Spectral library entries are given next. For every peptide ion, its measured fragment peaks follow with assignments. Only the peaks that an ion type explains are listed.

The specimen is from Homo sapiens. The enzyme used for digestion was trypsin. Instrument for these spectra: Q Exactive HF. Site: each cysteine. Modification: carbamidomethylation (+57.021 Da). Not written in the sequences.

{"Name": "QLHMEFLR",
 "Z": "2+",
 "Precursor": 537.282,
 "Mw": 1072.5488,
 "peakList": [[101.071,3.4,"a1"],[110.071,100.0,"immonium H"],[120.081,16.7,"immonium F"],[158.092,5.8,"y1-17"],[175.119,44.5,"y1"],[214.156,22.2,"a2"],[224.139,31.0,"b2-18"],[225.123,3.2,"b2-17"],[269.106,11.5,"int HM"],[271.177,3.4,"y2-17"],[288.202,3.5,"y2"],[361.196,5.5,"b3-18"],[362.181,27.8,"b3-17"],[379.209,3.8,"b3"],[416.709,55.4,"y6^2+"],[418.241,2.9,"y3-17"],[435.273,19.8,"y3"],[528.275,21.9,"precursor-18^2+"],[528.768,20.7,"precursor-17^2+"],[564.314,41.9,"y4"],[622.264,5.1,"b5-17"],[695.353,92.8,"y5"],[832.413,79.2,"y6"]]}
ID confidence: 0.99